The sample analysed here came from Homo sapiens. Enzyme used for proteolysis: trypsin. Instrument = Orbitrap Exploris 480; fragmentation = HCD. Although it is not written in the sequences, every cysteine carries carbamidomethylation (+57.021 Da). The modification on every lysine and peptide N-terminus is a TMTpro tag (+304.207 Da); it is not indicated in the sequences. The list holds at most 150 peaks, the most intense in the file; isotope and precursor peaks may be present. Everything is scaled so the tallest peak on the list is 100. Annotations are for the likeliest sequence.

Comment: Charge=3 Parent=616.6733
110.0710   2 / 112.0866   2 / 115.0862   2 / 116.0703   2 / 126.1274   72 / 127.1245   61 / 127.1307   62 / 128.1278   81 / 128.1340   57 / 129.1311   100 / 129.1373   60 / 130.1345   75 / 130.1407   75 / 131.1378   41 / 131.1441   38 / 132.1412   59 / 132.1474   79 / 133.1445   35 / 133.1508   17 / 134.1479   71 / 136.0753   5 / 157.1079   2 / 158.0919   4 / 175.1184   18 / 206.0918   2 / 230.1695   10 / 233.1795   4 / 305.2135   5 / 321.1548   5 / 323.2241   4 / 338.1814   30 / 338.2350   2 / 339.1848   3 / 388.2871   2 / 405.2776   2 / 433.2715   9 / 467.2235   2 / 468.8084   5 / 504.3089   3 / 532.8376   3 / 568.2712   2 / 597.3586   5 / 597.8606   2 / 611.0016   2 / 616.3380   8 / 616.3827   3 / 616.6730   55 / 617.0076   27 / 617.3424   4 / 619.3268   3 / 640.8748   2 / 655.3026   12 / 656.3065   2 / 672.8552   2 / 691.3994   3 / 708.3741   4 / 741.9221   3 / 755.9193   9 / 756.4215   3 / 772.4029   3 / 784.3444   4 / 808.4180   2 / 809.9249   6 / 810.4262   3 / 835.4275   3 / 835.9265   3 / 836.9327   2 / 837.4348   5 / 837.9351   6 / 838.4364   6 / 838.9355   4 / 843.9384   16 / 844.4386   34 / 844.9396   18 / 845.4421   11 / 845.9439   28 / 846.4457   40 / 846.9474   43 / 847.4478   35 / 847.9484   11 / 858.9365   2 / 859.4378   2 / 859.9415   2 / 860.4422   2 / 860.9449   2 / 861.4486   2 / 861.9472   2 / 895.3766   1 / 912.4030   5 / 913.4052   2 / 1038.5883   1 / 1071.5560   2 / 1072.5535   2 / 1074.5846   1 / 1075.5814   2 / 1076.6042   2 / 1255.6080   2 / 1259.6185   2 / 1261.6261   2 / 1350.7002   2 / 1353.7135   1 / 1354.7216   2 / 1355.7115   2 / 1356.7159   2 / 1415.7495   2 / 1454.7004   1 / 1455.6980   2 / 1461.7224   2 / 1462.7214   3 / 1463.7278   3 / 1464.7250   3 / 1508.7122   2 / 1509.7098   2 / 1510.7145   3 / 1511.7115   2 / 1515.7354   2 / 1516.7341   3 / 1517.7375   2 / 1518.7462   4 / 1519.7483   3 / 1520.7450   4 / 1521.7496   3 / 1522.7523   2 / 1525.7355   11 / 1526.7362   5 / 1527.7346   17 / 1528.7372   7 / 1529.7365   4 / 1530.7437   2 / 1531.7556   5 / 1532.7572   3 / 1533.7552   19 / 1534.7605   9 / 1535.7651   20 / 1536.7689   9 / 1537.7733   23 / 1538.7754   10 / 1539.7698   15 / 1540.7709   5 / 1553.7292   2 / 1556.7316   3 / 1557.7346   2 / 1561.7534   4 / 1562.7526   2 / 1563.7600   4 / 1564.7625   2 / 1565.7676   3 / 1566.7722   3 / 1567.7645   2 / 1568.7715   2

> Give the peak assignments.
129.13 tag reporter, 128.13 tag reporter, 132.15 tag reporter, 130.14 tag reporter, 130.13 tag reporter, 126.13 tag reporter, 134.15 tag reporter, 127.13 tag reporter, 127.12 tag reporter, 129.14 tag reporter, 132.14 tag reporter, 128.13 tag reporter, 616.67 p+++, 131.14 tag reporter, 131.14 tag reporter, 133.14 tag reporter, 338.18 y2, 617.01 p+++ isotope, 175.12 y1, 133.15 tag reporter, 655.30 y5, 433.27 b1, 755.92 b8++, 136.08 Imm-Y, 468.81 b3++, 912.40 y7, 305.21 tag ion, 321.15 y2-NH3, 597.36 b5++, 708.37 y9++, 158.09 y1-NH3, 617.34 p+++ 2nd isotope, 784.34 y6, 532.84 b4++, 756.42 b8++ isotope, 504.31 b2, 339.18 y2 isotope, 691.40 b7++, 640.87 b6++, 656.31 y5 isotope, 112.09 Imm-R-NH3, 1415.75 y9, 405.28 a1, 611.00 p-NH3+++, 157.11 y1-H2O, 672.86 y8++, 597.86 b5++ isotope, 913.41 y7 isotope, 467.22 y3, 568.27 y4, 895.38 y7-NH3

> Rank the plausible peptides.
QAKQESTEYR
Certainty: 0.99
Other possibilities: none